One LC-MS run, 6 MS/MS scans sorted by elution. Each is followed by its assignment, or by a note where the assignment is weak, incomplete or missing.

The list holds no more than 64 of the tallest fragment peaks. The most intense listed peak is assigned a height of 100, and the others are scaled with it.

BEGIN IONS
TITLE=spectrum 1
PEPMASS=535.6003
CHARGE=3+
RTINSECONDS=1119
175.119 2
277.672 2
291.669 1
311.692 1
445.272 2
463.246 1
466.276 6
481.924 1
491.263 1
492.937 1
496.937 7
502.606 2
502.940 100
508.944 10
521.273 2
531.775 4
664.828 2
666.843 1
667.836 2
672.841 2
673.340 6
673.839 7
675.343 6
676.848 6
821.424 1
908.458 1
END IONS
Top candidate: [TMTpro]-AS[Phospho]HSSERPPPR (almost certain, 99%)
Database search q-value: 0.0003; Organism: Homo sapiens
Peak labels: 175.119 is y1, 291.669 is b3-H3PO4++, 311.692 is y5++, 445.272 is b2-H3PO4, 463.246 is y8++, 466.276 is y4, 502.940 is parent-H3PO4+++, 521.273 is b7-H3PO4++, 531.775 is y9++, 821.424 is y7-NH3, 908.458 is y8-NH3

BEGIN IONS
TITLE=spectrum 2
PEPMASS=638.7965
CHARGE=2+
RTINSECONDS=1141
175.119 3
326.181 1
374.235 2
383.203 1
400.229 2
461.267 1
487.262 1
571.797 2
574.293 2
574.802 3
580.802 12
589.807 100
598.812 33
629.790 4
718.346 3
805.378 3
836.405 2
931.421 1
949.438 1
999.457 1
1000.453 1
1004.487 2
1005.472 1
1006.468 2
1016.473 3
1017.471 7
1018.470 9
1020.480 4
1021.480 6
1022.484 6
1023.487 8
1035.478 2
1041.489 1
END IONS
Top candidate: [TMTpro]-S[Phospho]SGSSSGPAR (almost certain, 98%)
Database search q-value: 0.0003; Organism: Homo sapiens
Peak labels: 175.119 is y1, 326.181 is y3-NH3, 383.203 is y4-NH3, 400.229 is y4, 461.267 is b2-H3PO4, 487.262 is y5, 574.293 is y6, 589.807 is parent-H3PO4++, 629.790 is parent-H2O++, 718.346 is y8, 805.378 is y9, 836.405 is b7-H3PO4, 1004.487 is b9-H3PO4

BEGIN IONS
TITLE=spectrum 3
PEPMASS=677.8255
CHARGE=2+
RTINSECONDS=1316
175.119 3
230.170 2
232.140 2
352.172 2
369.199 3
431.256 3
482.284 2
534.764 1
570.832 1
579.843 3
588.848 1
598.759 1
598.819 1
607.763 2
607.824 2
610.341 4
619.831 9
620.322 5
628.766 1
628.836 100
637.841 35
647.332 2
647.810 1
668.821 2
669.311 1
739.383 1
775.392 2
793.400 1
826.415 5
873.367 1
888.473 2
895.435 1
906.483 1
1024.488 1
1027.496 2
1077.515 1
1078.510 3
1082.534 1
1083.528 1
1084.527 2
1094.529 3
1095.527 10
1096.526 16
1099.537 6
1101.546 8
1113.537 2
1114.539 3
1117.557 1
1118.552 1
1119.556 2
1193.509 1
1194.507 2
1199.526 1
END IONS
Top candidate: [TMTpro]-GS[Phospho]SEQLHGR (almost certain, 98%)
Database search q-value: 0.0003; Organism: Homo sapiens
Peak labels: 175.119 is y1, 232.140 is y2, 352.172 is y3-NH3, 369.199 is y3, 431.256 is b2-H3PO4, 482.284 is y4, 610.341 is y5, 628.836 is parent-H3PO4++, 647.332 is b4-H3PO4, 668.821 is parent-H2O++, 669.311 is parent-NH3++, 739.383 is y6, 775.392 is b5-H3PO4, 826.415 is y7, 873.367 is b5, 888.473 is b6-H3PO4, 895.435 is y8-H3PO4

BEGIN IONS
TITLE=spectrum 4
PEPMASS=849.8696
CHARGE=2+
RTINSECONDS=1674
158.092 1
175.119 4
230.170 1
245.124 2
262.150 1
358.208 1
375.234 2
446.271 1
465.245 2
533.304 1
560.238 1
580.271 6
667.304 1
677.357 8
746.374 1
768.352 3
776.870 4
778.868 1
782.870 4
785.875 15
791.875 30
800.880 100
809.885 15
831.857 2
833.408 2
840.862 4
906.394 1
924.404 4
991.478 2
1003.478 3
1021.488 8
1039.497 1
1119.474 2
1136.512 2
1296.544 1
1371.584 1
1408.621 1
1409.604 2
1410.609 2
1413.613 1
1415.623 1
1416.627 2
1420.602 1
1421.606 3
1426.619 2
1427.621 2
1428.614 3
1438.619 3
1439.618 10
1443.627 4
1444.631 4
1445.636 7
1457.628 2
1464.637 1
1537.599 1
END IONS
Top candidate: [TMTpro]-C[Carbamidomethyl]DSTSS[Phospho]GSSALSR (more likely than not, 75%); alternatively [TMTpro]-C[Carbamidomethyl]DSTS[Phospho]SGSSALSR (less likely, 25%)
Organism: Homo sapiens
Peak labels, assuming the first: 158.092 is y1-NH3, 175.119 is y1, 245.124 is y2-NH3, 262.150 is y2, 358.208 is y3-NH3, 375.234 is y3, 446.271 is y4, 465.245 is b1, 533.304 is y5, 560.238 is y11++, 580.271 is b2, 667.304 is b3, 677.357 is y7, 746.374 is y8-H3PO4, 768.352 is b4, 800.880 is parent-H3PO4++, 833.408 is y9-H3PO4, 840.862 is parent-H2O++, 924.404 is b6-H3PO4, 1021.488 is y11-H3PO4, 1119.474 is y11, 1136.512 is y12-H3PO4

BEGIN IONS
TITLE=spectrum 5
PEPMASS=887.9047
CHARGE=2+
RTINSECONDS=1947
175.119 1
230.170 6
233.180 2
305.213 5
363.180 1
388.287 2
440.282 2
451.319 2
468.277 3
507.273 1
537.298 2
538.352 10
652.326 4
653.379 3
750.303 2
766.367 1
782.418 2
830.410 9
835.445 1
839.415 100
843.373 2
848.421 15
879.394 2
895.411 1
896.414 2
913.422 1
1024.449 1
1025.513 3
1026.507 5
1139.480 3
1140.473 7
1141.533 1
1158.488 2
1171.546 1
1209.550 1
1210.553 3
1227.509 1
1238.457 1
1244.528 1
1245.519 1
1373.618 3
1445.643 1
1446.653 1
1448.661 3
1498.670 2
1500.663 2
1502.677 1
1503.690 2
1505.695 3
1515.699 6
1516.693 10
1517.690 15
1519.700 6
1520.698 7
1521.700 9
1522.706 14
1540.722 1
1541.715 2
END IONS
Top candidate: [TMTpro]-YS[Phospho]DNEEDSK[TMTpro] (highly likely, 90%)
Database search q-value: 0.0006; Organism: Homo sapiens
Peak labels: 305.213 is whole tag, 440.282 is a1, 451.319 is y1, 468.277 is b1, 537.298 is b2-H3PO4, 538.352 is y2, 652.326 is b3-H3PO4, 653.379 is y3, 750.303 is b3, 766.367 is b4-H3PO4, 782.418 is y4, 879.394 is parent-NH3++, 895.411 is b5-H3PO4, 1024.449 is b6-H3PO4, 1025.513 is y6, 1139.480 is b7-H3PO4, 1209.550 is y8-H3PO4

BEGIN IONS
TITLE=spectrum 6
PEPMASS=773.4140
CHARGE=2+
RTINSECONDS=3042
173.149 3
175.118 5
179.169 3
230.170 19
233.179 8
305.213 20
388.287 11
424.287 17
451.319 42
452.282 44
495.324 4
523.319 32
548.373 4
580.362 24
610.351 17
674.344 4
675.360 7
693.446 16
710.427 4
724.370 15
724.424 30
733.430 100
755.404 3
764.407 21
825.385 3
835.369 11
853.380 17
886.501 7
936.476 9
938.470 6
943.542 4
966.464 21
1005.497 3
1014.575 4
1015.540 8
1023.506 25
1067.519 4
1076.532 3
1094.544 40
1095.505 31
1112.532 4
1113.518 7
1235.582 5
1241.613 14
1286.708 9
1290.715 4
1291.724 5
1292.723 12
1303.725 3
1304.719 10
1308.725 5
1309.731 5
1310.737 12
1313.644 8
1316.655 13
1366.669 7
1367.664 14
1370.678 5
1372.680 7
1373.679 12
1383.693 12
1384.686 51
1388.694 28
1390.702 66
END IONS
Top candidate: [TMTpro]-FASY[Phospho]IEK[TMTpro] (almost certain, 99%)
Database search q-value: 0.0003; Organism: Homo sapiens
Peak labels: 305.213 is whole tag, 424.287 is a1, 451.319 is y1, 452.282 is b1, 495.324 is a2, 523.319 is b2, 580.362 is y2, 610.351 is b3, 693.446 is y3, 724.424 is parent-H3PO4++, 764.407 is parent-H2O++, 825.385 is a4, 835.369 is b4-H2O, 853.380 is b4, 936.476 is y4, 938.470 is a5, 966.464 is b5, 1005.497 is y5-H2O, 1023.506 is y5, 1067.519 is a6, 1076.532 is y6-H2O, 1094.544 is y6, 1095.505 is b6

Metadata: Biological source: Homo sapiens. Protein digestion was performed with trypsin. Instrument used: Orbitrap Ascend. Fragmentation used: HCD.